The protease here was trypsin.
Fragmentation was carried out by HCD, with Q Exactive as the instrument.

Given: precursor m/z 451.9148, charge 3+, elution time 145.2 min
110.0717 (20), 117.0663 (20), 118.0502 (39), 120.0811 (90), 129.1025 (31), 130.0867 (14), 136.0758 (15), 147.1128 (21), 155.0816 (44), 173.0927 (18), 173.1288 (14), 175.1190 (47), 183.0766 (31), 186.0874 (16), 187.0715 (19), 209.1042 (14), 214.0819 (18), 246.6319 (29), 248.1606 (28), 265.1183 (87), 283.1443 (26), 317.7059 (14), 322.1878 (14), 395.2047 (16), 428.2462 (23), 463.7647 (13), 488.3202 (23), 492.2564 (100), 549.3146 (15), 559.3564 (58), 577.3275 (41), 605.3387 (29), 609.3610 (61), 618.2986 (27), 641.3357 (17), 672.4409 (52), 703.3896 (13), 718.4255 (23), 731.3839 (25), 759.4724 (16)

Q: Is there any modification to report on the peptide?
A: Modifications to report: none.

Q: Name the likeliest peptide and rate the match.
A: EAGGLAHLLPGYR
Estimated probability: 0.99
Close rivals: none

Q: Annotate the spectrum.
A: y(1)+ (175.12) | y(3)+ (395.20) | y(4)+ (492.26) | y(4)++ (246.63) | y(5)+ (605.34) | y(6)+ (718.43) | y(7)++ (428.25) | y(8)++ (463.76) | y(11)++ (577.33) | b(2)-H2O+ (183.08) | b(7)-H2O+ (618.30) | b(8)-H2O+ (731.38) | a(2)+ (173.09) | AGG internal (186.09) | LAH internal (322.19) | Imm-H (110.07) | Imm-Y (136.08)

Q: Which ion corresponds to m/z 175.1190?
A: The m/z 175.1190 peak is y(1)+, meaning the last residue (R), charge 1+.